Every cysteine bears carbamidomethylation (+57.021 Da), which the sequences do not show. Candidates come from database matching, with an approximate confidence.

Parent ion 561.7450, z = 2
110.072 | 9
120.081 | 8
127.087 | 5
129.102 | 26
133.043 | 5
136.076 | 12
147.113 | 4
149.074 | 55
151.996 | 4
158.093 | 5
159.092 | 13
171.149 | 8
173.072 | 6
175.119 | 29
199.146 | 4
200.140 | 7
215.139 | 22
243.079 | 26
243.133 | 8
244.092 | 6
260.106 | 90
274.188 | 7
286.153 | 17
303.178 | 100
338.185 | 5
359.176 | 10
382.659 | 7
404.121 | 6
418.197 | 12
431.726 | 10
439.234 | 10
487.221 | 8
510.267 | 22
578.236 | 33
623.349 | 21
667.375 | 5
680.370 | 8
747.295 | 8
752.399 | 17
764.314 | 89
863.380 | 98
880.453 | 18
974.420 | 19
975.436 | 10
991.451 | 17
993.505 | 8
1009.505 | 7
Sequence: MQVWCDQR
Est. probability: 0.99
Mods: only the fixed ones
Monoisotopic mass: 1121.4746 Da
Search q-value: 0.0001
Protein match: Angiopoietin-related protein 2 (ANGPTL2, Q9UKU9)
Measured neutral mass: 1121.475 Da
Residues the ladder does not order: none
Annotation:
175.119: y1
303.178: y2
418.197: y3
578.236: y4
764.314: y5
382.659: y5^2
863.380: y6
991.451: y7
260.106: b2
359.176: b3
158.093: y1-NH3
286.153: y2-NH3
747.295: y5-NH3
974.420: y7-NH3
487.221: y7-H2O^2
243.079: b2-NH3
244.092: internal-DQ
404.121: internal-CDQ
133.043: imm. C(cam)
159.092: imm. W
Probably co-isolated: LEQEIATYR/2 at m/z 561.79, with b2 243.133, y4 510.267, y5 623.349, y6 752.399, y7 880.453

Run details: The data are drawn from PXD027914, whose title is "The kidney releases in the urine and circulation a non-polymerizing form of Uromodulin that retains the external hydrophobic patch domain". The sample was obtained from Homo sapiens. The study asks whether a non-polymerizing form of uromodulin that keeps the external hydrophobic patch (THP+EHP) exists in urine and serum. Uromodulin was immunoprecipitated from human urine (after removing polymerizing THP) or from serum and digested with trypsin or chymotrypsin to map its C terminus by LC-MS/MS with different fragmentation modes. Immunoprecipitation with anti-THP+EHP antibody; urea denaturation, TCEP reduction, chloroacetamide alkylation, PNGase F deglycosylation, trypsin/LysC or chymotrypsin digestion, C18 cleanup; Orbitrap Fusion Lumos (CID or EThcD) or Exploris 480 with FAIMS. Sample conditions: material: urine; method: Orbitrap Exploris 480, FAIMS 3 compensation voltages, 180 min gradient. Enzyme: trypsin. Method used for fragmentation: HCD.